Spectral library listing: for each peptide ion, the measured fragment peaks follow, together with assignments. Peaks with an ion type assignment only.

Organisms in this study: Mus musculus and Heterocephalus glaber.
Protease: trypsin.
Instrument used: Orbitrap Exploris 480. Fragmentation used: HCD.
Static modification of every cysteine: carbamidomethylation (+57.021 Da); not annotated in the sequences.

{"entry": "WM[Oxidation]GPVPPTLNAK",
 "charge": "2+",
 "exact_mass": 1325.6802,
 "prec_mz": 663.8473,
 "mz": [129.102, 159.092, 270.123, 332.193, 334.123, 370.720, 391.145, 445.277, 587.270, 594.329, 643.381, 722.423, 723.405, 740.431, 936.552, 993.574, 1076.611, 1140.604],
 "intensity": [11, 20, 6, 4, 14, 4, 4, 4, 3, 4, 11, 5, 7, 100, 7, 33, 4, 3],
 "assignment": ["y1-H2O", "immonium W", "b2-CH4SO", "y3", "b2", "y7++", "b3", "y4", "b5", "internal PPTLNA", "y6", "y7-H2O", "y7-NH3", "y7", "y9", "y10", "y11-CH4SO", "y11"]}
Conf.: very strong, 99%